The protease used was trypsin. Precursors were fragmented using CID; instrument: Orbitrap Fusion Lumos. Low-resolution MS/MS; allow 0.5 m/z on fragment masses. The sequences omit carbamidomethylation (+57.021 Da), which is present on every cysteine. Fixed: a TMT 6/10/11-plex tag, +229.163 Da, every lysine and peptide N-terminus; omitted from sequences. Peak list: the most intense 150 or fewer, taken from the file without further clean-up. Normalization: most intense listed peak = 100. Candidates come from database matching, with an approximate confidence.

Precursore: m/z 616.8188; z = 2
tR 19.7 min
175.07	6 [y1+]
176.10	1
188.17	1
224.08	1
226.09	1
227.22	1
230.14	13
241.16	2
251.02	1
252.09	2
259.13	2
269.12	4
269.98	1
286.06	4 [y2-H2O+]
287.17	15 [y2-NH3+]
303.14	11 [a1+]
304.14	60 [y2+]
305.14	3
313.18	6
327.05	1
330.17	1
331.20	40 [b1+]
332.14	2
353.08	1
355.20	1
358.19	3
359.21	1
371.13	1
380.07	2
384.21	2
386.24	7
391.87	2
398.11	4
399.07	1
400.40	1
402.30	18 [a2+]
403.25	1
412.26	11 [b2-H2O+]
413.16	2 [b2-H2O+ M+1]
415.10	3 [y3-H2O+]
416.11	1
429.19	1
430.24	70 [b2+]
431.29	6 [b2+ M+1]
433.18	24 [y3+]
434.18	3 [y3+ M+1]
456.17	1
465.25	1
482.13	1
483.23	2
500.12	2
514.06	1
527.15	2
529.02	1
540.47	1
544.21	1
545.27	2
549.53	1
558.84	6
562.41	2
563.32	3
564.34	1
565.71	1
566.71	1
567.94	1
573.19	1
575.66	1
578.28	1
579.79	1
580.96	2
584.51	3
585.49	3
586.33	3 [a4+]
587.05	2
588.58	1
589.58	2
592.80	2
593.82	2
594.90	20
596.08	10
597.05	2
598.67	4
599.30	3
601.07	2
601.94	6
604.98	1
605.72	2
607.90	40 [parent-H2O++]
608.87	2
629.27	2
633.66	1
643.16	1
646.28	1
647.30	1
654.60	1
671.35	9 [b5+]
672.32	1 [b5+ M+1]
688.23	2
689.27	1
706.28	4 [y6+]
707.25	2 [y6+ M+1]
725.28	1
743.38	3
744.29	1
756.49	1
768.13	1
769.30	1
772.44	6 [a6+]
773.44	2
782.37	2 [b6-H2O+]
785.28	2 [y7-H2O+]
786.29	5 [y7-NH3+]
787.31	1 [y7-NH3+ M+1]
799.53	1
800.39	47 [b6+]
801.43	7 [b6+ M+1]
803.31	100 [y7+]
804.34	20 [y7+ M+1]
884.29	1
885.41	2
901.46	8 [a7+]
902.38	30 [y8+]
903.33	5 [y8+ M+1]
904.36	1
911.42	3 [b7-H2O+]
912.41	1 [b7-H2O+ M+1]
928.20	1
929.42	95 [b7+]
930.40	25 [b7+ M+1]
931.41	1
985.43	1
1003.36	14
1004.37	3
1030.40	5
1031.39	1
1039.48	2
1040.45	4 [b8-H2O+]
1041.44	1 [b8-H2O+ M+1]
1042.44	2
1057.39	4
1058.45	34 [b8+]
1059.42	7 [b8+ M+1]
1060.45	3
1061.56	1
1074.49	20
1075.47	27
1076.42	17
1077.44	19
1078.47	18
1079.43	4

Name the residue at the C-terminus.
It is arginine (R).

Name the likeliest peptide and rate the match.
{"TVPSGEEER": 0.99}

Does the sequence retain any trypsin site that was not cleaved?
No.

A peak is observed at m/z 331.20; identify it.
The signal at m/z 331.20 corresponds to b1+, namely the first residue (T), charge 1+.